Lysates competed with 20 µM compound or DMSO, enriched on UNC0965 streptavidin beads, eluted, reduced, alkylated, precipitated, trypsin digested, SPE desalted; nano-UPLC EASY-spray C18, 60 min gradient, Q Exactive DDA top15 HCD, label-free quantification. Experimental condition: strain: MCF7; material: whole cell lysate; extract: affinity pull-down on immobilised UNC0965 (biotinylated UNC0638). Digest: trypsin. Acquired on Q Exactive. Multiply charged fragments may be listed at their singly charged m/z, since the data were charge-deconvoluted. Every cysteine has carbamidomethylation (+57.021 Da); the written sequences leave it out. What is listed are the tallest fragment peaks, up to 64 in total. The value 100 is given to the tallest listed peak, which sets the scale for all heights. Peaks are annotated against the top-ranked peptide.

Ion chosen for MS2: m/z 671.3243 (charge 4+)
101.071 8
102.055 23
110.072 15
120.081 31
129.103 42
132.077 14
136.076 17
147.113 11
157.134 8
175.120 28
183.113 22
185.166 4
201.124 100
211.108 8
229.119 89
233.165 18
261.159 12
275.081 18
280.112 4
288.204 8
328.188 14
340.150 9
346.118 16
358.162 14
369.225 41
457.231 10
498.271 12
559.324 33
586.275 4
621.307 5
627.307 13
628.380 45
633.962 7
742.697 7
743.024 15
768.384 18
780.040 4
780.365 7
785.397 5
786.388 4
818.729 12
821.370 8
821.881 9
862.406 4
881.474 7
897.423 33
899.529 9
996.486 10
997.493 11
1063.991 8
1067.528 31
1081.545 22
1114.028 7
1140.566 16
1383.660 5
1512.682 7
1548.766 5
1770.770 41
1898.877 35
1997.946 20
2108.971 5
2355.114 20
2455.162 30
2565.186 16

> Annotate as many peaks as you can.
{"175.120": "y1", "369.225": "y3", "498.271": "y4", "627.307": "y5", "1140.566": "y9", "1383.660": "y11", "1512.682": "y12", "821.370": "y13^2+", "1770.770": "y14", "1898.877": "y15", "1997.946": "y16", "1063.991": "y17^2+", "742.697": "y18^3+", "2355.114": "y19", "818.729": "y20^3+", "229.119": "b2", "328.188": "b3", "457.231": "b4", "2108.971": "y17-18", "2565.186": "y21-18", "211.108": "b2-18", "201.124": "a2", "340.150": "int(EVE-18)", "358.162": "int(EVE)", "102.055": "Imm-E"}

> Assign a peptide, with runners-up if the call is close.
VEVEVEVKEEENEIREDEEPPR
Chance of being right: 0.99
Next best: none